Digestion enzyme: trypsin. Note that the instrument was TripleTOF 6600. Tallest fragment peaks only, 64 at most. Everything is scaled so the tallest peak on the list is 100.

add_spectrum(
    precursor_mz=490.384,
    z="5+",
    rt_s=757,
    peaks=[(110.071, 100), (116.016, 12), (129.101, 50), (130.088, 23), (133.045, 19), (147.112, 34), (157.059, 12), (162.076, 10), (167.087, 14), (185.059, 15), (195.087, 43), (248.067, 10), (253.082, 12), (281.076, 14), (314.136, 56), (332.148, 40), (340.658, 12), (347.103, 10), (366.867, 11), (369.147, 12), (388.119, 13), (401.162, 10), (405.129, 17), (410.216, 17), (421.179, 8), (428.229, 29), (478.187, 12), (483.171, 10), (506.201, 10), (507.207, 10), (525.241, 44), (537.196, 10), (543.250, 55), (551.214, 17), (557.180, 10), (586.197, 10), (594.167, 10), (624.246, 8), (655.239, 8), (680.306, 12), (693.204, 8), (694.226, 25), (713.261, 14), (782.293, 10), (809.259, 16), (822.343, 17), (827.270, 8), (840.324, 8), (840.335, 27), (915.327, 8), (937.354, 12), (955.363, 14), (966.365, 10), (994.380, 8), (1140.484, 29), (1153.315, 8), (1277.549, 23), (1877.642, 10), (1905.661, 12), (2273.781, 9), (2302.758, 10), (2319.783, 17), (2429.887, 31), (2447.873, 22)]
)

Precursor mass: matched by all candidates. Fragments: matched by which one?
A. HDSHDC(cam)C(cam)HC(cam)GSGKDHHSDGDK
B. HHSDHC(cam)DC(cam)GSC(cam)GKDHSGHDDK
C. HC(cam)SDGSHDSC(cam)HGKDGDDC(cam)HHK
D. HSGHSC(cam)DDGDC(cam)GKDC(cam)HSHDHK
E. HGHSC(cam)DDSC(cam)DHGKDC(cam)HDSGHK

HGHSC(cam)DDSC(cam)DHGKDC(cam)HDSGHK (E). The b and y ions that match come to 2 for A, 3 for B, 2 for C, 2 for D and 16 for E.

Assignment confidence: secure, 99%
Annotated peaks: 110.071 [immonium H], 129.101 [y1-H2O], 130.088 [y1-NH3], 147.112 [y1], 195.087 [b2], 314.136 [b3-H2O], 332.148 [b3], 340.658 [y6++], 401.162 [b4-H2O], 405.129 [b7++], 410.216 [y4-H2O], 428.229 [y4], 478.187 [y8++], 525.241 [y5-H2O], 543.250 [y5], 680.306 [y6], 694.226 [b6], 809.259 [b7], 822.343 [y7-H2O], 840.335 [y7], 937.354 [y8-H2O], 955.363 [y8], 1140.484 [y10], 1277.549 [y11], 1877.642 [a16], 1905.661 [b16], 2447.873 [prec]